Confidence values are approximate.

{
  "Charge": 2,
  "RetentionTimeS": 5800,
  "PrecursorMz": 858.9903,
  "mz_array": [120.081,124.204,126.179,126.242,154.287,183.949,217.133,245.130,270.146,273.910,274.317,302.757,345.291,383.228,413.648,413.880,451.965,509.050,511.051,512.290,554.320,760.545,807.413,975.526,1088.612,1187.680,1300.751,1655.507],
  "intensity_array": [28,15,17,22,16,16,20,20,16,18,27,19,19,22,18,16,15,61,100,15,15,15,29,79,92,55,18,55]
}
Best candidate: FPATLVLDSMVAALLR, probable, 90%
Molecular formula: C79H133N19O21S; Matched intensity: 43%; Cleavages seen: 5 of 15; Source protein: Methylthioribose-1-phosphate isomerase (CG11334, Q9V9X4); Protein positions: 227-242; Order taken from the database: F1-P2, A3-T4, D8-R16
Peaks accounted for: 120.08 Imm-F | 217.13 a2 | 245.13 b2 | 270.15 int PAT | 383.23 int PATL | 512.29 b5-18 | 975.53 y9 | 1088.61 y10 | 1187.68 y11 | 1300.75 y12

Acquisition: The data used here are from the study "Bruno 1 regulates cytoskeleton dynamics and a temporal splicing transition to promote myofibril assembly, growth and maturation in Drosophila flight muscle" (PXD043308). Organism(s): Drosophila melanogaster. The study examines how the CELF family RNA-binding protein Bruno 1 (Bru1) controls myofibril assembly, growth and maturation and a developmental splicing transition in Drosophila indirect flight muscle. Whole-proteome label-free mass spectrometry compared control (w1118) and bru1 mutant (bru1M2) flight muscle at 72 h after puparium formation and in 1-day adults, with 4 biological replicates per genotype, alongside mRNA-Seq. Experimental condition: material: flight muscle. The peptides result from digestion with trypsin. These are HCD spectra acquired on Q Exactive HF.